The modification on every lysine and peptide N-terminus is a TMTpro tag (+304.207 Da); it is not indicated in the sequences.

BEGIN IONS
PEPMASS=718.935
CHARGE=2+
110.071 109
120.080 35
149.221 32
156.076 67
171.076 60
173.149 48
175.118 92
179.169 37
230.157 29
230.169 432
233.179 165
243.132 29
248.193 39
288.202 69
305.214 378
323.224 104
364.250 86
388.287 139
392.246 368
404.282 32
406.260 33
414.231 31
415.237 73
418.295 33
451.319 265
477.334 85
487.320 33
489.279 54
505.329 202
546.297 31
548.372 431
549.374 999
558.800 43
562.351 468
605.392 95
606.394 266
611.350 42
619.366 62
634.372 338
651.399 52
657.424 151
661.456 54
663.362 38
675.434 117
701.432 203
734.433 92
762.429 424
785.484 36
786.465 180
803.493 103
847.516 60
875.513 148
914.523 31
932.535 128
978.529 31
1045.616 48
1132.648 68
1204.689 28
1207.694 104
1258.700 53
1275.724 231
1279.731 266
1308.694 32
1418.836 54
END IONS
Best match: SIEQLE(-18.01)K, 90%
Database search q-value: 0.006; Protein match: Glycerol-3-phosphate dehydrogenase [NAD(+)], cytoplasmic (Gpd1, P13707); Position in protein: 283-289; Protein's organism: Mus musculus
Fragment matches: [(562.351, "y2"), (762.429, "b4"), (305.214, "whole tag"), (392.246, "b1"), (634.372, "b3"), (451.319, "y1"), (505.329, "b2"), (786.465, "y4-NH3"), (657.424, "y3-H2O"), (875.513, "b5"), (932.535, "y5"), (675.434, "y3"), (803.493, "y4"), (734.433, "a4"), (364.250, "a1"), (477.334, "a2"), (847.516, "a5"), (1045.616, "y6"), (785.484, "y4-H2O"), (487.320, "b2-H2O"), (914.523, "y5-H2O")]

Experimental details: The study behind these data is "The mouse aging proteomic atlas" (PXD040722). The material is from Mus musculus. Sample conditions: strain: C57BL/6J; genotype: wild type; mixed in run: ages 6, 15, 24 and 30 months. The peptides result from digestion with trypsin. Which instrument? Orbitrap Fusion Lumos.